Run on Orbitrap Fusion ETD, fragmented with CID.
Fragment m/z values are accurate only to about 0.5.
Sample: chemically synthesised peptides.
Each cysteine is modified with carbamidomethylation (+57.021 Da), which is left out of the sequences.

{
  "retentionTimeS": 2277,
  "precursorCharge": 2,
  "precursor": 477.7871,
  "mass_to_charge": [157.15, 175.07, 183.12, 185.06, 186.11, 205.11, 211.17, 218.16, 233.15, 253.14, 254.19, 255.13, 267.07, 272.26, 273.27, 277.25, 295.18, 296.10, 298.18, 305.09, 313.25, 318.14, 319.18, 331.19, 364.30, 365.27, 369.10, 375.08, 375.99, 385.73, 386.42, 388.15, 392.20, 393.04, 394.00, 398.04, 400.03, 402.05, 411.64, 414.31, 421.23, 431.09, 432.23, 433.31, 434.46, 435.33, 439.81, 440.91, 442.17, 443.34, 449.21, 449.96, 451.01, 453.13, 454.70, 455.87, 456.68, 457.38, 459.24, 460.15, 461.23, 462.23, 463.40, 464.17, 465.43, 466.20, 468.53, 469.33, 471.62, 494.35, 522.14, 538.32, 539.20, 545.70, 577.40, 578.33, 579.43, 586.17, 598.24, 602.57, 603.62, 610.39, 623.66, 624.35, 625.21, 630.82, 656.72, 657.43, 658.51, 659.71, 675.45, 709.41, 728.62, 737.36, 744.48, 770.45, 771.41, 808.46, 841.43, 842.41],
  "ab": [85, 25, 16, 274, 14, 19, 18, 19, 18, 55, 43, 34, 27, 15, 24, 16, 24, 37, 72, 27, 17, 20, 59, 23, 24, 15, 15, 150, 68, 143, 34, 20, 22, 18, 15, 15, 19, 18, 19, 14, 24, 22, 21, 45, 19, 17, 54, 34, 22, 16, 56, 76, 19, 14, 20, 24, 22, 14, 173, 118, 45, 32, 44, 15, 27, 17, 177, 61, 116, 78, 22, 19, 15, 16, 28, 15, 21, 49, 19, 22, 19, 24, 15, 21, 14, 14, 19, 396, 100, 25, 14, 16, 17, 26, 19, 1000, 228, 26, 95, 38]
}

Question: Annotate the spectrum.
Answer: {"a2": 157.15, "b2": 185.06, "b3": 298.18, "y3": 331.19, "y6^2+": 385.73, "p-18^2+": 468.53, "y4": 494.35, "b5": 624.35, "y5": 657.43, "y5 M+1": 658.51, "b6": 737.36, "y6": 770.45, "y6 M+1": 771.41, "b7": 808.46, "y7": 841.43, "y7 M+1": 842.41}

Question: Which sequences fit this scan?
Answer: {"LAIYYLAK": "confident"}

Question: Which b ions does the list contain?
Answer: b2, b3, b5, b6 and b7.

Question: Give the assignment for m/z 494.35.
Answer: The ion at m/z 494.35 is y4, corresponding to the last 4 residues (YLAK), charge 1+.

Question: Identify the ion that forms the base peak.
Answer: m/z 770.45, ion y6, the last 6 residues (IYYLAK), charge 1+.

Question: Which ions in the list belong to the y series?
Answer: y3, y4, y5, y6 and y7.